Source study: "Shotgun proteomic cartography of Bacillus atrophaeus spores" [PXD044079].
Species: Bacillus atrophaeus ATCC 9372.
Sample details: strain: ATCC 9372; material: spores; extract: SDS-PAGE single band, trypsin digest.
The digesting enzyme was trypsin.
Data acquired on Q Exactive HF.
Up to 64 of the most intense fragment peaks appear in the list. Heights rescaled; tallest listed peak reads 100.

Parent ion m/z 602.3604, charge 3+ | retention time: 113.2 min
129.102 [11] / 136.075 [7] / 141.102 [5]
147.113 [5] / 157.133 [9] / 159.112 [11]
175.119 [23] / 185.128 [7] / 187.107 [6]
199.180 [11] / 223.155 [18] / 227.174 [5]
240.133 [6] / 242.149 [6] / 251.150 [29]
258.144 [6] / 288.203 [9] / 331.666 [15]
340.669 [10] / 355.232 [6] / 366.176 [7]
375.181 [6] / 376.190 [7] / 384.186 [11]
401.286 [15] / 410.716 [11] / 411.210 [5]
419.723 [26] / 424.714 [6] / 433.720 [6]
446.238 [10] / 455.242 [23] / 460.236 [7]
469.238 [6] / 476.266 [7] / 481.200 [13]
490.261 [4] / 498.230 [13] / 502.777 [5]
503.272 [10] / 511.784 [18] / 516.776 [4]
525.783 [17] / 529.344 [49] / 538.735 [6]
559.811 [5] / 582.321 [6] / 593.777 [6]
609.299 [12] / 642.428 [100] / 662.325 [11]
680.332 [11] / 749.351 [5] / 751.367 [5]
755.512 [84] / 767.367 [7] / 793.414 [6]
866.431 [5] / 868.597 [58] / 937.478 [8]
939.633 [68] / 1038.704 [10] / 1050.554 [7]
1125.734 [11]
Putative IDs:
  HLDDKASVALLLQLIR, probability 0.99
Modified residues: none
Matched intensity: 79%
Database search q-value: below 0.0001
Species: Bacillus atrophaeus
Residues whose order the peaks leave open: H1-L2
Marked peaks:
642.43: y5
755.51: y6
939.63: y8
868.60: y7
529.34: y4
251.15: b2
175.12: y1
223.16: a2
525.78: b10(2+)
401.29: y3
331.67: b6-18(2+)
481.20: b4
609.30: b5
662.33: b6-18
680.33: b6
384.19: b7(2+)
1125.73: y10
199.18: LL-28 internal
159.11: SV-28 internal
1038.70: y9
340.67: b6(2+)
288.20: y2
157.13: AL-28 internal
937.48: b9
767.37: b7
1050.55: b10
185.13: AL internal
366.18: b3
460.24: b9-18(2+)
433.72: b8(2+)
582.32: b11(2+)
242.15: LQ internal
375.18: b7-18(2+)
355.23: LLQ internal
240.13: ASV-18 internal
424.71: b8-18(2+)
187.11: SV internal
469.24: b9(2+)
258.14: ASV internal
749.35: b7-18
866.43: b8
227.17: LL internal
516.78: b10-18(2+)